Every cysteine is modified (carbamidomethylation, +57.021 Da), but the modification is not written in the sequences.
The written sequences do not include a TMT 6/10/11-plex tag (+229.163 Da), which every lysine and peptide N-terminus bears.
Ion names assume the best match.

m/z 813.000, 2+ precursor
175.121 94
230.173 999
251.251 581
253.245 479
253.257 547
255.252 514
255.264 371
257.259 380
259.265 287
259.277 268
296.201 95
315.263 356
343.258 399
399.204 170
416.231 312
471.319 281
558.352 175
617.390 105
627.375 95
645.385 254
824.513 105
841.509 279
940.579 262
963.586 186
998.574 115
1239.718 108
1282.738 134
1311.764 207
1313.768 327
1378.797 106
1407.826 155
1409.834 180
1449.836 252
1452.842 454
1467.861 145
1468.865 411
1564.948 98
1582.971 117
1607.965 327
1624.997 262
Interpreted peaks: 175.121: y1 +R, 416.231: y4 +PGS, 1282.738: y12, 343.258: b1 +L, 471.319: b2 +Q, 558.352: b3 +S, 645.385: b4 +S, 841.509: b6 +PV, 940.579: b7 +V, 399.204: y4-17, 963.586: y9-17, 627.375: b4-18, 315.263: a1, 617.390: a4, 1624.997: prec, 296.201: internal PVV, 230.173: cleaved tag
Shortlist:
  LQSSPVVIRPGSR: 90%
Modified residues: only the fixed ones | Monoisotopic mass: 1623.9623 Da | Cleavages seen: 8 of 12 | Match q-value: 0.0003 | Neutral mass: 1623.985 Da

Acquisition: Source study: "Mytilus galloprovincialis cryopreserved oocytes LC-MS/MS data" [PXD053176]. The material is from Mytilus galloprovincialis. Experimental condition: material: oocytes; multiplexed conditions: seawater control, DMSO 1.5 M, ethylene glycol 1.5 M, each cryoprotectant with flash freezing or monitored slow freezing; fraction: 8. Proteins were proteolysed with trypsin. The instrument in this experiment was LTQ Orbitrap Elite.